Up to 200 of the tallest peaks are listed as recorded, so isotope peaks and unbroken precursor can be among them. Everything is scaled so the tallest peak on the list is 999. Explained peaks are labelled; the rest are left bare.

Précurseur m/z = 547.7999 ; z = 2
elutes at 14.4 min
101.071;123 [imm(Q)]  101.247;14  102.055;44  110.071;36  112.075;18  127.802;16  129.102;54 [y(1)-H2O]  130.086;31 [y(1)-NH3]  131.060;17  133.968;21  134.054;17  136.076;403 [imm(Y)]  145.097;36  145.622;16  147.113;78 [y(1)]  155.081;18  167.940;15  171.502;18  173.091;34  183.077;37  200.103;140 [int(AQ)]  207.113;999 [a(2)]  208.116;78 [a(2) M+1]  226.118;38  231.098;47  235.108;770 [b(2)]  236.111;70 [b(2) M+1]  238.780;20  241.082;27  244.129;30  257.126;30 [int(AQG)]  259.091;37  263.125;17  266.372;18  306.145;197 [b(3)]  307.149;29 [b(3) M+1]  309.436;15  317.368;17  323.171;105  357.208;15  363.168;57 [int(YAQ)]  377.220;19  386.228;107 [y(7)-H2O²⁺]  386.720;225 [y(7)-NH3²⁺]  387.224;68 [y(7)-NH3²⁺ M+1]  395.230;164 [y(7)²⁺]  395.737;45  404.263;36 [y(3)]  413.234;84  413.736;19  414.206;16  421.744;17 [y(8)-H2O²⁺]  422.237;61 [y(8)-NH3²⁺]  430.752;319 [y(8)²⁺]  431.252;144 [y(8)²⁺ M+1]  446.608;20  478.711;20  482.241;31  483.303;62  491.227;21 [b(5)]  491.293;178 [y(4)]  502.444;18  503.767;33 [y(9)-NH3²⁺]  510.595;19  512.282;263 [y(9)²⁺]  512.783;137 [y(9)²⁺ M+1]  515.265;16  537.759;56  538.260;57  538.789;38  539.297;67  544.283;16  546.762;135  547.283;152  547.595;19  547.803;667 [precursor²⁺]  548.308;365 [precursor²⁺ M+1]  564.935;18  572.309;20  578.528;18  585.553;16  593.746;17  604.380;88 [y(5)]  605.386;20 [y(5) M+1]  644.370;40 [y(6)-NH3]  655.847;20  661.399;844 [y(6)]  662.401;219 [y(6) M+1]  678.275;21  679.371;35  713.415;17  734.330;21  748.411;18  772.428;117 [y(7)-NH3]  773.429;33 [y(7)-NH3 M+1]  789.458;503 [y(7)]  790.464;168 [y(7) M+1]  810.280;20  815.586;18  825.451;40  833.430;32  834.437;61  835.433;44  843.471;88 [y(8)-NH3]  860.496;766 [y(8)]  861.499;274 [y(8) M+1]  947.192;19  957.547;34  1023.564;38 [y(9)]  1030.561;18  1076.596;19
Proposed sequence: AYAQGISRTK (confidence 0.99)
Mods: none; Elemental formula: C47H79N15O15; Intensity explained: 81%; Protein: Citrate synthase, mitochondrial (CS, O75390); Taxon: Homo sapiens; Order not shown by the fragments: R8-T9

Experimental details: The biological material was derived from Homo sapiens. Protein cleavage by trypsin. Ions fragmented via HCD.